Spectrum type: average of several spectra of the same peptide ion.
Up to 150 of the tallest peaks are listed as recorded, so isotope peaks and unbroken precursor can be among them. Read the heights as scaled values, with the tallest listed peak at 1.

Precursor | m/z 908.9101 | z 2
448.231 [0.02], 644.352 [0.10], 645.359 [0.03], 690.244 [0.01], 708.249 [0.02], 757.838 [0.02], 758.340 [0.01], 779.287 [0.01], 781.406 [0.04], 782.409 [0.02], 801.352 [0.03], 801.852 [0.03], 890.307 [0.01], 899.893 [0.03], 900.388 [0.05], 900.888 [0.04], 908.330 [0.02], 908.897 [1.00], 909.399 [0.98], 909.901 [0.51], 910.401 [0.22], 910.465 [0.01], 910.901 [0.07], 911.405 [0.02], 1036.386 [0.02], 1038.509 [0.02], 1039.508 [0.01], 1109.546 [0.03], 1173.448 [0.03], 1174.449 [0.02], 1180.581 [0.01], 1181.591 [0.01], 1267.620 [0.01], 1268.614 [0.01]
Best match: TNSSC(cam)SAAEQHPVDSVK
Probability correct: 99%
Other possibilities: none close
Modified residues: carbamidomethylation on C5; Chemical formula: C72H117N23O30S; Cleavages seen: 9 of 16; Residues the ladder does not order: T1-N2, S4-C5, E9-Q10, P12-V13, D14-K17
Fragment matches: [(448.23, "y4"), (644.35, "y6"), (645.36, "y6+i"), (690.24, "b7-H2O"), (708.25, "b7"), (757.84, "y14²⁺"), (758.34, "y14²⁺+i"), (779.29, "b8"), (781.41, "y7"), (782.41, "y7+i"), (801.35, "y15²⁺"), (801.85, "y15²⁺+i"), (890.31, "b9-H2O"), (899.89, "prec-H2O²⁺"), (900.39, "prec-NH3²⁺"), (900.89, "prec-NH3²⁺+i"), (908.90, "prec²⁺"), (909.40, "prec²⁺+i"), (909.90, "prec²⁺+2i"), (910.40, "prec²⁺+3i"), (1036.39, "b10"), (1038.51, "y9"), (1039.51, "y9+i"), (1109.55, "y10"), (1173.45, "b11"), (1174.45, "b11+i"), (1180.58, "y11"), (1181.59, "y11+i"), (1267.62, "y12"), (1268.61, "y12+i")]

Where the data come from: Species of origin: Zea mays. Precursor fragmentation: CID.